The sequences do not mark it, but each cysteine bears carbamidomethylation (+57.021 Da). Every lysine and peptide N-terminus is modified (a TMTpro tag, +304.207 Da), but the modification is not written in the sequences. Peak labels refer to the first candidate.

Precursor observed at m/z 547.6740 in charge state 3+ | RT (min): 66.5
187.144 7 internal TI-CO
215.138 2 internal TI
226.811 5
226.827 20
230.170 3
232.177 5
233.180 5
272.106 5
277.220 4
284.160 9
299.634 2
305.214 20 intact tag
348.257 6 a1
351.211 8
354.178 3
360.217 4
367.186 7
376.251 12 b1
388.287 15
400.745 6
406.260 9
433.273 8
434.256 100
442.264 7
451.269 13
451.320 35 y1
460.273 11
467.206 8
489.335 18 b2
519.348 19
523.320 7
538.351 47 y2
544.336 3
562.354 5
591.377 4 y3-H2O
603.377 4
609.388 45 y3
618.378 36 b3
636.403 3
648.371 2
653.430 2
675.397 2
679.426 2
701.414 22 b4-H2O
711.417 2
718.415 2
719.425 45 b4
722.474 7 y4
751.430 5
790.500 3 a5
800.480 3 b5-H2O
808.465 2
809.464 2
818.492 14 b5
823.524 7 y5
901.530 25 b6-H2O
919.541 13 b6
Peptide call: ALETVTIASK
Assignment confidence: secure
Alternative assignments: n/a
PTMs: only the fixed ones; Chemical formula: C61[13C]14H131N13[15N]4O22; Backbone bonds with an ion: 9 of 9; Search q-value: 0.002; Cleavage: one end was not made by the enzyme; Order not fixed by the main ion series: none

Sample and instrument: Digestion was done with trypsin. The experiment used Orbitrap Fusion Lumos as its mass spectrometer.